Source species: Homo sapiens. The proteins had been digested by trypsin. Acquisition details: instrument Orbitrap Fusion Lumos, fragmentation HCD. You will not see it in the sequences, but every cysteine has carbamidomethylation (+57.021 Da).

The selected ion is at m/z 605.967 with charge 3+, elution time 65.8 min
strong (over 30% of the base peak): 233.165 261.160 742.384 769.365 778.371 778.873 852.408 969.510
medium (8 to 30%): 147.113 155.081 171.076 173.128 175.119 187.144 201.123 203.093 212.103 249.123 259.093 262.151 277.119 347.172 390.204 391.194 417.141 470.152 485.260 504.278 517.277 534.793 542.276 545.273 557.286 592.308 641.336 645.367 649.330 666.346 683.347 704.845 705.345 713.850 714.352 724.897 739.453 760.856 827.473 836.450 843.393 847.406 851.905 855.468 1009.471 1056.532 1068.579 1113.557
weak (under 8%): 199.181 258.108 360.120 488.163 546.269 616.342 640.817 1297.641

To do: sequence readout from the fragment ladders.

The uncharged mass of the precursor at m/z 605.967 (3+) is 1814.879 Da.

The y ions, taken from the C-terminus, build up from water plus a proton (19.018):
y1 175.119: +156.101 = R
y2 262.151: +87.032 = S
y3 391.194: +129.043 = E
y4 504.278: +113.084 = L/I
y5 641.336: +137.058 = H
y6 742.384: +101.048 = T
y7 855.468: +113.084 = L/I
y8 969.510: +114.042 = N
y9 1068.579: +99.069 = V
y11 1297.641: +229.062 = a gap (could be D + N, in either order)
Delta (MH+ - last y): 518.25 = a gap that this step does not resolve

b ions read from the N-terminal end; the starting point is a proton (1.007):
b2 261.160: +260.153 = a gap (could be F + L/I, in either order)
b3 390.204: +129.044 = E

Across the two ladders, b 390.204 to the complement of y 1297.641: 129.05 = E

Together the steps give [gap 260.153]EE[gap 229.062]VNLTHLESR, with each open stretch written as its mass. Read L as L or I.

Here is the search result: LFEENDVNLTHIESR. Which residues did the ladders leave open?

Gap 260.153 -> LF (260.152)
Gap 229.062 -> ND (229.070)
The whole peptide comes to 1814.880 Da, against 1814.879 measured.

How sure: firm, 99%
Ions assigned: a2 (233.165), y13 2+ isotope (778.873), y13 2+ (778.371), y8 (969.510), b2 (261.160), y6 (742.384), y14 2+ isotope (852.408), b13-NH3 2+ (769.365), y12 2+ isotope (714.352), y12 2+ (713.850), y11 2+ (649.330), y5 (641.336), y14 2+ (851.905), y1 (175.119), y3 (391.194), y4 (504.278), y2 (262.151), y9 2+ (534.793), FE internal (277.119), y7 (855.468), y9 (1068.579), b3 (390.204), FE-CO internal (249.123), y8 2+ (485.260), y10 2+ (592.308), b12-NH3 2+ (704.845), y14-NH3 2+ (843.393), EE internal (259.093), EEND internal (488.163), y11 (1297.641), y11-NH3 2+ (640.817)